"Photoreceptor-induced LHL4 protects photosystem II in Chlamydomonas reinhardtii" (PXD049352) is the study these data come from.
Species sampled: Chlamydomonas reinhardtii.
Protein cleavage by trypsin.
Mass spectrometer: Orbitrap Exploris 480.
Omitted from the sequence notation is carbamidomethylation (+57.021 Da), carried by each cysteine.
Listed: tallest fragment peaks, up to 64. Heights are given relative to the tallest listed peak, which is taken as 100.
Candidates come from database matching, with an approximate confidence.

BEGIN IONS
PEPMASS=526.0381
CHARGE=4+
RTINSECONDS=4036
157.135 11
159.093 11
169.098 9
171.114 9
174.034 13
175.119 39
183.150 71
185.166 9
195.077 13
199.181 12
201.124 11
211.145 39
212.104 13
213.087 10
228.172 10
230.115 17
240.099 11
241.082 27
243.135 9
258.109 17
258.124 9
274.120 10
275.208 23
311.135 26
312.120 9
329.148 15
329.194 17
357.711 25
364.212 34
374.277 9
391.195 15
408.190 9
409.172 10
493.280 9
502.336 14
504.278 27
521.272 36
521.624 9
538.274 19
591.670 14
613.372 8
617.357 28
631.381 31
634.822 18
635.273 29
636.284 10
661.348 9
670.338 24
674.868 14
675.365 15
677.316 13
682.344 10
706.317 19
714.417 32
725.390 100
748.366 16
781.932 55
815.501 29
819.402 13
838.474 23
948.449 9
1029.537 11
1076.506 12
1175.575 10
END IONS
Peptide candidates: {"QEAPLITDRFN[Deamidated]ALEQVKK": "95%"}
Elemental formula: C93H153N25O30 | Precursor error: +0.8 ppm | Intensity explained: 59%
Identified fragments:
  275.208 y2
  374.277 y3
  502.336 y4
  631.381 y5
  815.501 y7
  617.357 y10++
  674.868 y11++
  725.390 y12++
  781.932 y13++
  521.624 y13+++
  838.474 y14++
  591.670 y15+++
  258.109 b2
  329.148 b3
  613.372 y5-H2O
  240.099 b2-H2O
  241.082 b2-NH3
  311.135 b3-H2O
  312.120 b3-NH3
  408.190 b4-H2O
  409.172 b4-NH3
  521.272 b5-H2O
  634.822 b11-H2O++
  670.338 b12-H2O++
  230.115 a2
  169.098 internal AP
  183.150 internal PL-CO
  211.145 internal PL
  228.172 internal VK
  243.135 internal LE
  675.365 y11++ iso1